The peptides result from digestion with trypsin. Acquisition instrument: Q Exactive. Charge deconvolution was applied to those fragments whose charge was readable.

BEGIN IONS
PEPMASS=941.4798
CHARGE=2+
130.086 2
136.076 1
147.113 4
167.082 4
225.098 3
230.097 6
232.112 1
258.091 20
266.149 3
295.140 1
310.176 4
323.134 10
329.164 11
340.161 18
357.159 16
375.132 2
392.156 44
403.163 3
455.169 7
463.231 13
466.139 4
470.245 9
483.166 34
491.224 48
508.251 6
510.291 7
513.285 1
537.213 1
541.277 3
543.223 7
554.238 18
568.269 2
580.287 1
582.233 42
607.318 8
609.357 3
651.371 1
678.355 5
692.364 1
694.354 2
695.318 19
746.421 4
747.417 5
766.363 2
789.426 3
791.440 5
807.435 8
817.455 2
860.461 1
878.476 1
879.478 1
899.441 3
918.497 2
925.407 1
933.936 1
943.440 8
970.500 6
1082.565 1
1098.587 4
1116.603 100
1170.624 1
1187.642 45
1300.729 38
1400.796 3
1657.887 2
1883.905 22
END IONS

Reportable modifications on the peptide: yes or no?
Yes, it has cyclisation to pyroglutamate on the N-terminus and carbamidomethylation on C4.

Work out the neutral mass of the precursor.
Computed: 1880.945 Da. Method: (m/z − 1.00728) × 2.

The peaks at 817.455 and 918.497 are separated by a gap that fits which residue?
The residue matching the gap of 101.042 is threonine (T), residue mass 101.048.

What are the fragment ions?
  147.11 y1
  310.18 y2
  510.29 y4
  609.36 y5
  746.42 y6
  817.46 y7
  918.50 y8
  1116.60 y10
  1187.64 y11
  1300.73 y12
  323.13 b3
  483.17 b4
  582.23 b5
  695.32 b6
  130.09 y1-NH3
  1098.59 y10-H2O
  1170.62 y11-NH3
  466.14 b4-NH3
  295.14 a3
  455.17 a4
  554.24 a5
  230.10 int. PC[Carbamidomethyl]-CO
  258.09 int. PC[Carbamidomethyl]
  357.16 int. PC[Carbamidomethyl]V
  470.25 int. PC[Carbamidomethyl]VL
  508.25 int. PTTAH
  541.28 int. PC[Carbamidomethyl]VLA
  607.32 int. PTTAHV
  136.08 Y immonium

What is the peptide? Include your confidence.
[Gln->pyro-Glu]-QNPC[Carbamidomethyl]VLAPTTAHVSLYK (99%)

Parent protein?
Uncharacterized protein (NEMVEDRAFT_v1g208016, A7S7J3), residues 278 to 294 (not unique: other genes encoding it, 3).

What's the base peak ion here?
m/z: 1116.603 | Ion: y10 | Description: the last 10 residues (PTTAHVSLYK), charge 1+

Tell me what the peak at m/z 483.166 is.
The ion at m/z 483.166 is b4, corresponding to the first 4 residues (QNPC), charge 1+.